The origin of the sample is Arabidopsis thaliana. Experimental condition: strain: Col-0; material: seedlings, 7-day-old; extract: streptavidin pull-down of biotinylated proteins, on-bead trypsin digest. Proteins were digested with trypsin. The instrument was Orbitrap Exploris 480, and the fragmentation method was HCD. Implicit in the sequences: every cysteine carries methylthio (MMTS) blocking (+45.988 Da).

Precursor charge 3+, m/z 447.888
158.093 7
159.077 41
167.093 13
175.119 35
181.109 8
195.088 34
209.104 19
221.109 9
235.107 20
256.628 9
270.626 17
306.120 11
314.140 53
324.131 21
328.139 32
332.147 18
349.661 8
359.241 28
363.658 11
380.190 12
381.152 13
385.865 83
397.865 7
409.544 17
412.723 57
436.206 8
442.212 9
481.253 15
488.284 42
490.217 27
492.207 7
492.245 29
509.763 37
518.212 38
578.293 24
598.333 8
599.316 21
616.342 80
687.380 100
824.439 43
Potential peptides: {"DAHGHHAQEALR": 0.90}
Mods: none; Chemical formula: C55H84N22O18; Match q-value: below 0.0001; Neutral mass: 1340.642 Da
Peak annotations: 687.380: y(6)+, 385.865: y(10)+++, 616.342: y(5)+, 412.723: y(7)++, 824.439: y(7)+, 488.284: y(4)+, 159.077: a(2)+, 518.212: b(5)+, 509.763: y(9)++, 175.119: y(1)+, 195.088: internal HG, 328.139: b(6)++, 359.241: y(3)+, 490.217: a(5)+, 578.293: y(10)++, 324.131: b(3)+, 599.316: y(5)-NH3+, 209.104: internal AH, 332.147: internal HGH, 409.544: y(11)+++, 481.253: y(8)++, 167.093: internal HG-CO, 381.152: b(4)+, 306.120: b(3)-H2O+, 363.658: b(7)++, 442.212: p-NH3+++, 181.109: internal AH-CO, 598.333: y(5)-H2O+, 492.207: b(9)++, 158.093: y(1)-NH3+